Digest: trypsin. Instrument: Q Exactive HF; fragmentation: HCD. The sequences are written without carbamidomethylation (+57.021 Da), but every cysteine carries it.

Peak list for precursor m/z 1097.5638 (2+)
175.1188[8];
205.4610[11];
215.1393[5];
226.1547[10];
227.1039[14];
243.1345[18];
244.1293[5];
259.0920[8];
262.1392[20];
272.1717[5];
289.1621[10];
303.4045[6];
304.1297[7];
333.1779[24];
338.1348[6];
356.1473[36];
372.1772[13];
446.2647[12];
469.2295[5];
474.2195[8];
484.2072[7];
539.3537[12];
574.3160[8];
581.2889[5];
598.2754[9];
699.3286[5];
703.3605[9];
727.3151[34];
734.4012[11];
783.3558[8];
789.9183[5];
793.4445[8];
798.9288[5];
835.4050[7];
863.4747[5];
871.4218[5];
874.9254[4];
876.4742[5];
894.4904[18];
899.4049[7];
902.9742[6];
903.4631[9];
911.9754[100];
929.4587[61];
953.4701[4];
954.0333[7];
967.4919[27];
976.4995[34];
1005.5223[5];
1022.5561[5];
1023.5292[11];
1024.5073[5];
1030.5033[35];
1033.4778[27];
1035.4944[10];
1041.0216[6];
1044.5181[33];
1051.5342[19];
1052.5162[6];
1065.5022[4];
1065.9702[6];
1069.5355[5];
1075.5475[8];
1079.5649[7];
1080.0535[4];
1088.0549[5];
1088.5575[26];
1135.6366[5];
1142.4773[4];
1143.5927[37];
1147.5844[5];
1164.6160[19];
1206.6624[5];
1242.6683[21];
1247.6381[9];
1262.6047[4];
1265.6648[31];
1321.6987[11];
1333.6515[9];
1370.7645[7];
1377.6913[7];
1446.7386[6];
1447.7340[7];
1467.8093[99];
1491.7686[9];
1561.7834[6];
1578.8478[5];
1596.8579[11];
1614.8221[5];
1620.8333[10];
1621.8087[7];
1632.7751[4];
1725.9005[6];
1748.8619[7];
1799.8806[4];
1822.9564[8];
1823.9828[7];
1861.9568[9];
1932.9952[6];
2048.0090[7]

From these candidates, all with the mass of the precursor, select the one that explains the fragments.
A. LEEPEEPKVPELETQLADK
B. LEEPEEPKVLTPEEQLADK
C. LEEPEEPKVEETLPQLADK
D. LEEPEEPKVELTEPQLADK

Choose B, LEEPEEPKVLTPEEQLADK. Compare the matched b and y ions: 28 for A, 34 for B, 28 for C and 28 for D.

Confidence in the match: 0.99
Explained peaks:
ion	m/z
a2	215.14
PK internal	226.15
EP internal	227.10
b2	243.13
y2-H2O	244.13
EE internal	259.09
y2	262.14
y3	333.18
EEP-H2O internal	338.13
EEP internal	356.15
b3	372.18
y4	446.26
b4	469.23
PEEQ internal	484.21
PKVLT internal	539.35
y5	574.32
b5	598.28
y6	703.36
b6	727.32
y13^2	734.40
y14-H2O^2	789.92
y14^2	798.93
b15^2	874.93
y16-H2O^2	902.97
y16-NH3^2	903.46
y16^2	911.98
y8	929.46
y17-H2O^2	967.49
y17^2	976.50
b18^2	1024.51
y9	1030.50
y18^2	1041.02
b9	1051.53
precursor-H2O^2	1088.56
y10	1143.59
b10-NH3	1147.58
b10	1164.62
y11	1242.67
b11-H2O	1247.64
b11	1265.66
y12	1370.76
y13	1467.81
b13	1491.77
y14-H2O	1578.85
y14	1596.86
y15	1725.90
b15	1748.86
y16	1822.96
b16	1861.96
b17	1933.00
b18	2048.01